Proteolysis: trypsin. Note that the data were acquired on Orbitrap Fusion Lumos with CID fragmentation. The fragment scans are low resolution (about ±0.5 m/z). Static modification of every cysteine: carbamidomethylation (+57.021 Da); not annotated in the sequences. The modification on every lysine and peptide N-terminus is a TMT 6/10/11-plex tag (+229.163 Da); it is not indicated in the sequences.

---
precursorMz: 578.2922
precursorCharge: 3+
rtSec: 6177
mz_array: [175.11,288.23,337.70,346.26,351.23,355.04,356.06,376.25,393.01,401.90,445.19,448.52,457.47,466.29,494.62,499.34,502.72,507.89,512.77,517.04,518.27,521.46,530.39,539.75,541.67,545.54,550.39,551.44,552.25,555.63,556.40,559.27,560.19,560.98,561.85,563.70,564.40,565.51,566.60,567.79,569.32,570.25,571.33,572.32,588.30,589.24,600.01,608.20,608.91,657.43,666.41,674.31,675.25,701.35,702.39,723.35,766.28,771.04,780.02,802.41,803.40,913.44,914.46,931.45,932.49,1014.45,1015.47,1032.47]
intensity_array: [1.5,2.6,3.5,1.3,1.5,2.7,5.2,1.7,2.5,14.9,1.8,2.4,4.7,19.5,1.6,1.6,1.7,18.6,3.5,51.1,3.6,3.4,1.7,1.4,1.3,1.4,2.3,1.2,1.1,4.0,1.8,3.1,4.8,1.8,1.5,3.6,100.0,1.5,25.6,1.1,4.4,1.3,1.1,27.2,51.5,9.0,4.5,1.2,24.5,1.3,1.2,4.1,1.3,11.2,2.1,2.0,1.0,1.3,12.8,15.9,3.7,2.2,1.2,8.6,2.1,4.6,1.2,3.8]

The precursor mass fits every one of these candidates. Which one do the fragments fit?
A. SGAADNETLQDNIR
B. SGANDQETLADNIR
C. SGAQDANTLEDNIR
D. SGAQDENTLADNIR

Option: B; peptide: SGANDQETLADNIR.

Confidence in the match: high
What each peak is:
564.40: b9-18^2
588.30: y5
517.04: b8^2
572.32: p-18^3
608.91: b10^2
466.29: y8^2 or b7^2
507.89: b8-18^2
802.41: b6 or y7
401.90: y7^2
780.02: b13^2
701.35: y6
589.24: y5 isotope
931.45: y8 or b7
1014.45: b8-18
674.31: b5
1032.47: b8
559.27: b4
288.23: y2
702.39: y6 isotope
675.25: b5 isotope